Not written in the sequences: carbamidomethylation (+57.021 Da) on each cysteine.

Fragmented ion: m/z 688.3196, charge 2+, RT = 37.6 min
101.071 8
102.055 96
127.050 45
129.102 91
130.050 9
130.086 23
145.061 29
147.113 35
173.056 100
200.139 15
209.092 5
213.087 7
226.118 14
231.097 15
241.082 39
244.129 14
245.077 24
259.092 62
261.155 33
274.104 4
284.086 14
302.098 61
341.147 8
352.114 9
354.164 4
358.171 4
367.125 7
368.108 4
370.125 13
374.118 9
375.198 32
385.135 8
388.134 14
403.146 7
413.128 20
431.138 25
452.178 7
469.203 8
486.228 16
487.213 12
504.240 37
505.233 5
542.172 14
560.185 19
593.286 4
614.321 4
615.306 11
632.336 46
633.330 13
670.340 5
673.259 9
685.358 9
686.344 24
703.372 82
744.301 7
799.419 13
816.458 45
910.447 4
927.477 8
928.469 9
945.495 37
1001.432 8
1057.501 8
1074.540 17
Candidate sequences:
- GDEEELAKENNK (firm, 99%)
Calculated mass: 1374.6263 Da
Precursor error: -1.2 ppm
Intensity explained: 86%
Bond coverage: 10 of 11
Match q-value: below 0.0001
Precursor neutral mass: 1374.625 Da
Residues the ladder does not order: G1-D2
Assignments: imm. E 102.055; y1-H2O 129.102; y1-NH3 130.086; a2 145.061; y1 147.113; b2 173.056; int(AK) 200.139; int(EE-CO) 231.097; int(EE-H2O) 241.082; y2-NH3 244.129; int(DE) 245.077; int(EE) 259.092; y2 261.155; a3 274.104; b3-H2O 284.086; b3 302.098; y3-NH3 358.171; int(EEE-H2O) 370.125; int(DEE) 374.118; y3 375.198; int(EEE) 388.134; a4 403.146; b4-H2O 413.128; b4 431.138; y4-H2O 486.228; y4-NH3 487.213; y4 504.240; b5-H2O 542.172; b5 560.185; y10-H2O++ 593.286; y5-H2O 614.321; y5-NH3 615.306; y5 632.336; b6 673.259; y6-H2O 685.358; y6-NH3 686.344; y6 703.372; b7 744.301; y7 816.458; y8-NH3 928.469; y8 945.495; b9 1001.432; y9 1074.540

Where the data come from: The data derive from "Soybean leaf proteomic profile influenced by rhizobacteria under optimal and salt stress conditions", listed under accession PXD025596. Sample organism: Glycine max. The sample: material: leaf; setting: growth chamber, vermiculite; time: 28 days after planting. Protease for the digest: trypsin. Run on Q Exactive HF.